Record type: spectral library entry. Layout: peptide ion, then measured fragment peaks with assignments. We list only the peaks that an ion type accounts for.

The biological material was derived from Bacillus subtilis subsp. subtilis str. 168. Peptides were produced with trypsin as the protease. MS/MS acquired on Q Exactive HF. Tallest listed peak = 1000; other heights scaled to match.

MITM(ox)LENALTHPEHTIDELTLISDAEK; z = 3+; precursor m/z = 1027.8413
104.053=98 imm(M)
110.072=106 imm(H)
129.102=123 y1-H2O
130.086=77 y1-NH3
147.113=138 y1
215.139=86 int. IT
217.137=1000 a2
245.132=284 b2
249.090=176 int. TM(ox)
276.155=109 y2
328.169=83 b3-H2O
346.180=188 b3
347.192=153 y3
362.174=96 int. ITM(ox)
462.219=72 y4
493.215=97 b4
549.252=243 y5
606.299=75 b5
662.336=133 y6
775.420=68 y7
876.468=115 y8
905.956=173 y16²⁺
946.470=137 y25³⁺
1006.511=113 precursor-CH4SO³⁺
1021.837=80 precursor-H2O³⁺
1025.011=66 y18²⁺
1118.589=84 y10
1174.093=104 y21²⁺
1233.618=127 y11
1238.614=198 y22²⁺
1295.159=130 y23²⁺
1368.672=65 b12
1387.198=73 y25-CH4SO²⁺
1419.199=163 y25²⁺
1447.753=66 y13
1810.910=98 y16
Confidence in the match: 99%